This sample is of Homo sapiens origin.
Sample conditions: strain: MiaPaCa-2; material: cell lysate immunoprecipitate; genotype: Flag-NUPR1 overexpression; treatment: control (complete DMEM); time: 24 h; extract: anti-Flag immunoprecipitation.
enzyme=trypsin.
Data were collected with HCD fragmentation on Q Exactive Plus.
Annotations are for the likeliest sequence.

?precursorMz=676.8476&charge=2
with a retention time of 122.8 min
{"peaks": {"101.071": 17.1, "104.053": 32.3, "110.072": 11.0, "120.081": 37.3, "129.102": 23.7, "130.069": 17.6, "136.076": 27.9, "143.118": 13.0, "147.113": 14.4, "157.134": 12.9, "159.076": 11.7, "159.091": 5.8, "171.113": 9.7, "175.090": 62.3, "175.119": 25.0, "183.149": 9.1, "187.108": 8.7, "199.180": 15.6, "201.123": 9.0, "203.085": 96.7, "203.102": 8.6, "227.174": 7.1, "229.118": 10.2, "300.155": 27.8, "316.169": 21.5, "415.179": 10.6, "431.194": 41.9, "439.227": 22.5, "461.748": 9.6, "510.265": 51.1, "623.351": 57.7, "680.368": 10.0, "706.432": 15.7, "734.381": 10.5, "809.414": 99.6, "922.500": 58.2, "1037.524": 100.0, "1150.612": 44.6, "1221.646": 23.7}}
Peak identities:
* 104.05 = imm(M)
* 136.08 = imm(Y)
* 175.09 = a2
* 175.12 = y1
* 201.12 = internal LD-CO
* 203.09 = b2
* 229.12 = internal LD
* 300.16 = internal IE[Carbamidomethyl]
* 316.17 = b3
* 415.18 = internal DIE[Carbamidomethyl]
* 431.19 = b4
* 439.23 = y3
* 461.75 = y7^2+
* 510.27 = y4
* 623.35 = y5
* 809.41 = y6
* 922.50 = y7
* 1037.52 = y8
* 1150.61 = y9
* 1221.65 = y10
Sequence: MALDIE[Carbamidomethyl]IATYR
Assignment confidence: likely, 75%
Also possible: -
Measured neutral mass: 1351.681 Da